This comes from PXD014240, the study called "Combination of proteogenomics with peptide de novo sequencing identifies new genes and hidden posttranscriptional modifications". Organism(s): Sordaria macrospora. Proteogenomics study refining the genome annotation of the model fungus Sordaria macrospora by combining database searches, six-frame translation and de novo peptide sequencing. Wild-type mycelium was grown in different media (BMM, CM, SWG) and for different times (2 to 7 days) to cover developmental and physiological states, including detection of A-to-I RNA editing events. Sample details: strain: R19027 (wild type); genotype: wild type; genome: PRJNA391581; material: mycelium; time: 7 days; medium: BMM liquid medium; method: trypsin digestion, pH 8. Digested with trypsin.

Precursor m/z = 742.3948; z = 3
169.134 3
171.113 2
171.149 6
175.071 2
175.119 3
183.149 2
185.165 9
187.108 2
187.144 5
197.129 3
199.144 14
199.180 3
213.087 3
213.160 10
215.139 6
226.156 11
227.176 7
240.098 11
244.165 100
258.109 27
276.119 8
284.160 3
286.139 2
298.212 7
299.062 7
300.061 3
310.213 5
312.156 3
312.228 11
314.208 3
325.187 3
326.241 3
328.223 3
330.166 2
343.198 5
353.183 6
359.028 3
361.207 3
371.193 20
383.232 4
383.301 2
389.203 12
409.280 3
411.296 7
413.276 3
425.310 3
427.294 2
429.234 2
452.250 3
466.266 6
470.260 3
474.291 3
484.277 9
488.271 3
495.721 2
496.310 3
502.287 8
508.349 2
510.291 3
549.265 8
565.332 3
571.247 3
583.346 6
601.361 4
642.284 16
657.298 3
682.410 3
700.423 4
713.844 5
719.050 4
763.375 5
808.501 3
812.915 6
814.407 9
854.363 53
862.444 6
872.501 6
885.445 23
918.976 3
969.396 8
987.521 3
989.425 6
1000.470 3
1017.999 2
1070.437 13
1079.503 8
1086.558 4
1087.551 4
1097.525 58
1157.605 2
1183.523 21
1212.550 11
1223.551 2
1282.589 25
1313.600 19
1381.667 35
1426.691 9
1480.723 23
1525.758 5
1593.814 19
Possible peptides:
- SSTILVVVITDPDAPSRDDPK (secure, 99%)
Chemical formula: C96H161N25O35; Calculated monoisotopic mass: 2224.1587 Da; Matched intensity: 60%
Peak labels: internal-VV-28 171.149 | b2 175.071 | internal-LV-28 185.165 | internal-TI-28 187.144 | internal-TI-18 197.129 | internal-VV 199.144 | internal-IL-28 199.180 | internal-DP 213.087 | internal-LV 213.160 | internal-TI 215.139 | y2-18 226.156 | internal-IL 227.176 | y2 244.165 | b3-18 258.109 | b3 276.119 | internal-VVV 298.212 | internal-TIL-18 310.213 | internal-ITD-18 312.156 | internal-LVV 312.228 | internal-VIT 314.208 | internal-ILV 326.241 | internal-TIL 328.223 | internal-ITD 330.166 | a4 361.207 | b4-18 371.193 | b4 389.203 | internal-LVVV 411.296 | internal-VVIT 413.276 | internal-ILVV 425.310 | internal-TILV 427.294 | internal-VITD 429.234 | a5 474.291 | b5-18 484.277 | b5 502.287 | y10^2 549.265 | internal-PSRDD 571.247 | b6-18 583.346 | b6 601.361 | y12^2 657.298 | b7-18 682.410 | b7 700.423 | y13^2 713.844 | y14^2 763.375 | y15^2 812.915 | y7 814.407 | y16^2 862.444 | y8 885.445 | y9 1000.470 | y10-18 1079.503 | y10 1097.525 | y11 1212.550 | y12 1313.600 | y13 1426.691 | y14 1525.758